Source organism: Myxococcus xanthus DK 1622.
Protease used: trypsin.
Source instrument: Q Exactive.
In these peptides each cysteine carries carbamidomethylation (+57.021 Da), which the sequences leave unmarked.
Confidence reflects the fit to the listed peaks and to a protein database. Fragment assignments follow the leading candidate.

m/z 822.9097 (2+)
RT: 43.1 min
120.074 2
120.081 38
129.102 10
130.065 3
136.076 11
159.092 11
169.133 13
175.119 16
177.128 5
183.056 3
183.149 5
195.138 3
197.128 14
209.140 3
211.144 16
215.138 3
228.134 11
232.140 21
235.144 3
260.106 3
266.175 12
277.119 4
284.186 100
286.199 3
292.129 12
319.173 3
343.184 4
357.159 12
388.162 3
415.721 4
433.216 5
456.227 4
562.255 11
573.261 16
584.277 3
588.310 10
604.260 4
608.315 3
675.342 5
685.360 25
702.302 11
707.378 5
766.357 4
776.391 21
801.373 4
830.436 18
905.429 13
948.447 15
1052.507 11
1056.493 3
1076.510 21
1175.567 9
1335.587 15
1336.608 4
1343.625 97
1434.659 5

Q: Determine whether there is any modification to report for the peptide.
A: No, none to report.

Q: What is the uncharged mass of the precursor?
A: (m/z − 1.00728) × 2 = 1643.805 Da.

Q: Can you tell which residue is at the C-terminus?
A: R, arginine.

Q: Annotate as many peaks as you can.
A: 175.119 -> y1 +R, 232.140 -> y2 +G, 573.261 -> y5 +PED, 702.302 -> y6 +E, 801.373 -> y7 +V, 948.447 -> y8 +F, 1076.510 -> y9 +Q, 1175.567 -> y10 +V, 1335.587 -> y11 +C, 1434.659 -> y12 +V, 766.357 -> y13(2+) +P, 211.144 -> b2 +IP, 183.149 -> a2, 357.159 -> int PVC, 388.162 -> int CVQ, 456.227 -> int PVCV, 120.081 -> F immonium

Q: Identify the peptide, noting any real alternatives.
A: IPVCVQFVEPEDGR (high, 99%)

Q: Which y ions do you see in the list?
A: y1, y2, y5, y6, y7, y8, y9, y10, y11, y12 and y13.

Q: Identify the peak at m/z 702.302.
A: The signal at m/z 702.302 is annotated y6: the last 6 residues (EPEDGR), charge 1+.

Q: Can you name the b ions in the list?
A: b2.

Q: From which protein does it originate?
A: Serine/threonine protein kinase (MXAN_4482, Q1D3X2), residues 607 to 620.